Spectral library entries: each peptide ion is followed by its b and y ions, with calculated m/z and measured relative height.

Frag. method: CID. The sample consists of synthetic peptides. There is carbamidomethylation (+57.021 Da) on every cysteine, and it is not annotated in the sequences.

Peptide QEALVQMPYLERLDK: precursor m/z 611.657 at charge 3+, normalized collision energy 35
517.287; 0.147 [y8^2+] / 582.808; 0.206 [y9^2+] / 646.837; 0.912 [y10^2+] / 696.371; 1.000 [y11^2+] / 752.913; 0.147 [y12^2+] /
788.432; 0.265 [y13^2+] / 1033.568; 0.059 [y8]

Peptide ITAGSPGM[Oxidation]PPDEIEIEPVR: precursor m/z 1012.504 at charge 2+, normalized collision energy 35
371.240; 0.100 [y3] / 430.230; 0.010 [b5] / 500.283; 0.100 [y4] / 613.367; 0.060 [y5] / 647.338; 0.010 [y11^2+] /
720.856; 0.020 [y12^2+] / 731.339; 0.160 [b8] / 742.409; 0.070 [y6] / 797.893; 0.800 [y14^2+] / 841.409; 0.080 [y15^2+] /
855.493; 0.050 [y7] / 869.919; 0.080 [y16^2+] / 905.438; 0.130 [y17^2+] / 955.962; 0.010 [y18^2+] / 984.536; 0.070 [y8] /
1099.563; 0.010 [y9] / 1169.514; 0.020 [b12] / 1196.616; 0.020 [y10] / 1282.598; 0.030 [b13] / 1293.668; 1.000 [y11] /
1411.641; 0.020 [b14] / 1440.704; 0.020 [y12] / 1497.725; 0.030 [y13] / 1524.725; 0.040 [b15] / 1594.778; 0.130 [y14] /
1653.768; 0.030 [b16]

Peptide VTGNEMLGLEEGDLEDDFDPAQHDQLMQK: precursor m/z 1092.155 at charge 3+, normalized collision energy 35
501.230; 0.020 [b5] / 519.296; 0.010 [y4] / 549.772; 0.010 [y9^2+] / 598.298; 0.130 [y10^2+] / 632.271; 0.020 [b6] /
647.354; 0.040 [y5] / 655.812; 0.030 [y11^2+] / 745.355; 0.050 [b7] / 762.381; 0.020 [y6] / 786.859; 0.040 [y13^2+] /
802.376; 0.010 [b8] / 844.373; 0.040 [y14^2+] / 899.440; 0.050 [y7] / 908.894; 0.030 [y15^2+] / 915.460; 0.040 [b9] /
965.436; 0.090 [y16^2+] / 1022.949; 0.020 [y17^2+] / 1027.499; 0.040 [y8] / 1044.503; 0.050 [b10] / 1051.460; 0.230 [y18^2+] /
1115.981; 0.150 [y19^2+] / 1173.546; 0.030 [b11] / 1180.503; 0.300 [y20^2+] / 1195.589; 0.160 [y10] / 1230.567; 0.050 [b12] /
1237.045; 0.140 [y21^2+] / 1257.042; 0.050 [b23^2+] / 1265.556; 1.000 [y22^2+] / 1310.616; 0.030 [y11] / 1314.556; 0.030 [b24^2+] /
1322.098; 0.410 [y23^2+] / 1345.594; 0.020 [b13] / 1378.585; 0.020 [b25^2+] / 1387.618; 0.250 [y24^2+] / 1435.127; 0.020 [b26^2+] /
1452.139; 0.040 [y25^2+] / 1457.684; 0.030 [y12] / 1458.678; 0.020 [b14] / 1500.647; 0.010 [b27^2+] / 1509.161; 0.020 [y26^2+] /
1537.671; 0.110 [y27^2+] / 1572.711; 0.030 [y13] / 1817.775; 0.010 [b17] / 1929.865; 0.010 [y16]

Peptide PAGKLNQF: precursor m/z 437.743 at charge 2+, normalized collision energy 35
166.086; 0.350 [y1] / 169.097; 0.250 [b2] / 226.119; 0.080 [b3] / 234.152; 0.010 [b5^2+] / 291.174; 0.150 [b6^2+] /
294.145; 0.080 [y2] / 325.187; 0.030 [y5^2+] / 353.698; 0.020 [y6^2+] / 354.214; 0.130 [b4] / 355.203; 0.530 [b7^2+] /
389.216; 0.040 [y7^2+] / 408.188; 0.110 [y3] / 467.298; 0.080 [b5] / 521.272; 0.050 [y4] / 581.341; 0.260 [b6] /
649.367; 0.020 [y5] / 706.388; 1.000 [y6] / 709.399; 0.200 [b7] / 777.425; 0.610 [y7]

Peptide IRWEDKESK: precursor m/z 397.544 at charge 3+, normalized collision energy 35
147.113; 0.047 [y1] / 228.640; 0.047 [b3^2+] / 234.145; 0.558 [y2] / 246.145; 0.163 [y4^2+] / 270.192; 0.140 [b2] /
293.161; 0.023 [b4^2+] / 303.658; 1.000 [y5^2+] / 350.674; 0.047 [b5^2+] / 363.187; 0.116 [y3] / 368.180; 0.023 [y6^2+] /
414.722; 0.047 [b6^2+] / 456.272; 0.116 [b3] / 461.219; 0.163 [y7^2+] / 479.243; 0.721 [b7^2+] / 491.282; 0.093 [y4] /
522.759; 0.372 [b8^2+] / 539.270; 0.093 [y8^2+] / 585.314; 0.744 [b4] / 606.309; 0.047 [y5] / 700.341; 0.256 [b5] /
828.436; 0.047 [b6]

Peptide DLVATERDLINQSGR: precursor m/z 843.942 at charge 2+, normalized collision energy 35
328.187; 0.020 [b3] / 399.224; 0.010 [b4] / 447.231; 0.030 [y4] / 529.789; 0.110 [y9^2+] / 561.274; 0.090 [y5] /
674.358; 0.050 [y6] / 680.352; 0.020 [y12^2+] / 729.887; 0.020 [y13^2+] / 756.886; 0.010 [b14^2+] / 785.415; 0.080 [b7] /
786.429; 1.000 [y14^2+] / 787.442; 0.390 [y7] / 900.442; 0.300 [b8] / 902.469; 0.100 [y8] / 1013.526; 0.040 [b9] /
1126.610; 0.110 [b10] / 1240.653; 0.040 [b11] / 1368.712; 0.030 [b12] / 1512.765; 0.030 [b14]

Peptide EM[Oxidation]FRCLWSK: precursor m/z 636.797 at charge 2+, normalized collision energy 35
234.145; 0.428 [y2] / 420.224; 0.428 [y3] / 563.744; 0.286 [b8^2+] / 572.276; 0.857 [y8^2+] / 580.255; 0.428 [b4] /
693.339; 0.143 [y5] / 853.370; 0.428 [b6] / 996.508; 0.143 [y7] / 1039.449; 1.000 [b7] / 1126.481; 0.571 [b8]

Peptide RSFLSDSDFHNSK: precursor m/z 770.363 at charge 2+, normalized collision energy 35
234.145; 0.020 [y2] / 348.188; 0.070 [y3] / 374.175; 0.010 [y6^2+] / 391.209; 0.010 [b3] / 397.196; 0.010 [b7^2+] /
485.247; 0.040 [y4] / 504.293; 0.040 [b4] / 518.720; 0.010 [y9^2+] / 528.243; 0.010 [b9^2+] / 575.262; 0.010 [y10^2+] /
591.325; 0.050 [b5] / 596.773; 0.090 [b10^2+] / 632.315; 0.370 [y5] / 653.794; 0.330 [b11^2+] / 692.312; 0.040 [y12^2+] /
697.310; 0.220 [b12^2+] / 706.352; 1.000 [b6] / 747.342; 0.050 [y6] / 793.384; 0.030 [b7] / 834.374; 0.170 [y7] /
908.411; 0.560 [b8] / 949.401; 0.010 [y8] / 1036.433; 0.050 [y9] / 1055.479; 0.190 [b9] / 1149.517; 0.010 [y10] /
1192.538; 0.170 [b10] / 1296.585; 0.010 [y11] / 1306.581; 0.040 [b11] / 1383.618; 0.020 [y12] / 1393.613; 0.020 [b12]

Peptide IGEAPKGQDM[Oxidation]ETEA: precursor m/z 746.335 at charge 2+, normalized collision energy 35
300.155; 0.040 [b3] / 320.145; 0.030 [y3] / 371.193; 0.220 [b4] / 449.188; 0.020 [y4] / 468.245; 0.010 [b5] /
522.245; 0.020 [b10^2+] / 561.243; 0.070 [y10^2+] / 586.766; 0.080 [b11^2+] / 596.340; 0.220 [b6] / 637.290; 0.240 [b12^2+] /
653.362; 0.040 [b7] / 661.282; 0.100 [y12^2+] / 689.793; 0.070 [y13^2+] / 701.811; 1.000 [b13^2+] / 711.250; 0.070 [y6] /
781.420; 0.110 [b8] / 839.309; 0.020 [y7] / 896.330; 0.200 [y8] / 1024.425; 0.020 [y9] / 1043.483; 0.100 [b10] /
1121.478; 0.380 [y10] / 1172.525; 0.210 [b11] / 1192.515; 0.070 [y11] / 1273.573; 0.140 [b12]

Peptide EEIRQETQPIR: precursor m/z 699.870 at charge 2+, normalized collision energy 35
385.256; 0.070 [y3] / 513.314; 0.020 [y4] / 514.286; 0.020 [y8^2+] / 528.278; 0.030 [b4] / 570.828; 1.000 [y9^2+] /
614.362; 0.180 [y5] / 635.349; 0.170 [y10^2+] / 656.336; 0.020 [b5] / 743.405; 0.060 [y6] / 785.379; 0.090 [b6] /
871.463; 0.120 [y7] / 886.427; 0.030 [b7] / 1014.485; 0.110 [b8] / 1224.622; 0.070 [b10]

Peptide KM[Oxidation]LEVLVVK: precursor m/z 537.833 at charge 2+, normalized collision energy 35
229.670; 0.020 [y4^2+] / 246.181; 0.280 [y2] / 259.636; 0.050 [b4^2+] / 276.138; 0.080 [b2] / 345.250; 0.090 [y3] /
365.712; 0.020 [b6^2+] / 389.222; 0.040 [b3] / 415.246; 0.070 [b7^2+] / 458.334; 0.090 [y4] / 464.780; 0.040 [b8^2+] /
473.786; 0.130 [y8^2+] / 518.264; 0.060 [b4] / 557.402; 0.180 [y5] / 617.333; 0.100 [b5] / 686.445; 0.180 [y6] /
730.417; 0.190 [b6] / 799.529; 0.630 [y7] / 829.485; 0.570 [b7] / 928.554; 0.390 [b8] / 946.564; 1.000 [y8]

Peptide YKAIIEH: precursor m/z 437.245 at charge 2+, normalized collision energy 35
156.077; 0.120 [y1] / 285.119; 0.050 [y2] / 292.166; 0.330 [b2] / 355.713; 0.120 [y6^2+] / 363.203; 0.090 [b3] /
398.203; 0.130 [y3] / 476.287; 0.060 [b4] / 511.287; 0.160 [y4] / 582.325; 1.000 [y5] / 589.371; 0.030 [b5] /
710.420; 0.030 [y6] / 718.413; 0.090 [b6]

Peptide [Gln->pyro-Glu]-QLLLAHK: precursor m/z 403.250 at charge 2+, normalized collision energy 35
147.113; 0.070 [y1] / 225.123; 0.030 [b2] / 284.172; 0.170 [y2] / 291.192; 0.250 [y5^2+] / 338.207; 0.460 [b3] /
355.209; 1.000 [y3] / 451.292; 0.190 [b4] / 468.293; 0.640 [y4] / 522.329; 0.050 [b5] / 581.377; 0.110 [y5] /
659.388; 0.130 [b6]

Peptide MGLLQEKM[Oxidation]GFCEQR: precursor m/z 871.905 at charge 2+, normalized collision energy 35
302.153; 0.222 [b3] / 303.178; 0.222 [y2] / 432.220; 0.111 [y3] / 592.251; 0.444 [y4] / 656.298; 0.222 [b11^2+] /
672.339; 0.222 [b6] / 721.332; 0.333 [y11^2+] / 739.319; 0.111 [y5] / 777.874; 0.222 [y12^2+] / 796.341; 1.000 [y6] /
800.433; 0.222 [b7] / 806.385; 0.222 [y13^2+] / 943.376; 0.667 [y7] / 947.469; 0.222 [b8] / 1071.471; 0.556 [y8] /
1151.559; 0.222 [b10] / 1200.514; 0.444 [y9] / 1311.589; 0.222 [b11] / 1328.572; 0.222 [y10] / 1440.632; 0.111 [b12]